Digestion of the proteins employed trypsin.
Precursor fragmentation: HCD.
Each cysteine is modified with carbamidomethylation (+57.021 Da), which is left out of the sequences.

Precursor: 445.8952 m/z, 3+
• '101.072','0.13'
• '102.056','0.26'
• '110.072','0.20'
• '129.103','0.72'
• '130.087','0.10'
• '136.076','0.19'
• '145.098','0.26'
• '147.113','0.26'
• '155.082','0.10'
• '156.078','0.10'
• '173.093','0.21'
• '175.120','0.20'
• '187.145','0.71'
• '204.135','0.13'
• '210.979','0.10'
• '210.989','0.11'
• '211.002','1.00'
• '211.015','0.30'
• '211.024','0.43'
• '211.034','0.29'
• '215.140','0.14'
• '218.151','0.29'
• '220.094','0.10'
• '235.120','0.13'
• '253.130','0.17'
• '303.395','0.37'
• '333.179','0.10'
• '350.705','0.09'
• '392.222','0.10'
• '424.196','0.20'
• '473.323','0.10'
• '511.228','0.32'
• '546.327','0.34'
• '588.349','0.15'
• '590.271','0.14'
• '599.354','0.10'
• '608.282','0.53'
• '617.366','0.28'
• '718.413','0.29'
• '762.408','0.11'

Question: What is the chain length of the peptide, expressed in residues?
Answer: 13 amino acid residues.

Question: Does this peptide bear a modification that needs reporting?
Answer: No modifications to list.

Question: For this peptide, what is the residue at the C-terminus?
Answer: The residue is histidine (H).

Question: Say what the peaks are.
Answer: 156.078 (y1); 253.130 (y2); 424.196 (y5); 511.228 (y6); 608.282 (y7); 215.140 (b2); 599.354 (b5); 235.120 (y2-H2O); 590.271 (y7-H2O); 187.145 (a2); 101.072 (Imm-Q); 102.056 (Imm-E); 110.072 (Imm-H)

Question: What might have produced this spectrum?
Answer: TLKQQEPSGGGPH - almost certain

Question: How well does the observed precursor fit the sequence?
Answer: The calculated value is m/z 445.8932, and the resulting error is +4.4 ppm.

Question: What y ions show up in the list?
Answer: y1, y2, y5, y6 and y7.

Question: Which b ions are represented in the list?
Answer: b2 and b5.